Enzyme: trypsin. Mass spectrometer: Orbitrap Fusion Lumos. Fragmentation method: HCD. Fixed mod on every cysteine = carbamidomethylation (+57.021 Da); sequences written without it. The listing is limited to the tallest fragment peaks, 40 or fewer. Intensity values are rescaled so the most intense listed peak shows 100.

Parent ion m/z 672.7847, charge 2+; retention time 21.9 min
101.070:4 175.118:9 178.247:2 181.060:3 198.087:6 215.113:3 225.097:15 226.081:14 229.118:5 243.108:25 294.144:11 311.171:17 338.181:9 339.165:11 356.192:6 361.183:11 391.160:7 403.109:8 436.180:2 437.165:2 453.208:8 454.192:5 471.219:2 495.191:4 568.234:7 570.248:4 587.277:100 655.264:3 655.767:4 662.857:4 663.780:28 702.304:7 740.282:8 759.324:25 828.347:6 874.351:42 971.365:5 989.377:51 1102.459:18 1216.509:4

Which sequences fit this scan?
1) QNIDN[+0.9840]GDPEGER	0.99

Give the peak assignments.
101.070 is a1, 175.118 is y1, 215.113 is a2, 225.097 is b2-H2O, 226.081 is b2-NH3, 229.118 is internal ID, 243.108 is b2, 338.181 is b3-H2O, 339.165 is b3-NH3, 356.192 is b3, 361.183 is y3, 403.109 is internal DN[+0.9840]GD, 453.208 is b4-H2O, 454.192 is b4-NH3, 471.219 is b4, 495.191 is y9++, 568.234 is b5-H2O, 570.248 is y5-NH3, 587.277 is y5, 663.780 is p-H2O++, 702.304 is y6, 740.282 is b7-H2O, 759.324 is y7, 874.351 is y8, 971.365 is y9-H2O, 989.377 is y9, 1102.459 is y10, 1216.509 is y11

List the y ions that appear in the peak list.
y1, y3, y5, y6, y7, y8, y9, y10 and y11.

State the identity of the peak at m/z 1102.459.
The peak at m/z 1102.459 comes from y10, that is, the last 10 residues (IDNGDPEGER), charge 1+.

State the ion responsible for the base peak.
The peak at m/z 587.277 comes from y5, that is, the last 5 residues (PEGER), charge 1+.

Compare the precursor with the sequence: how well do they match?
-3.1 ppm, based on a calculated m/z of 672.7868.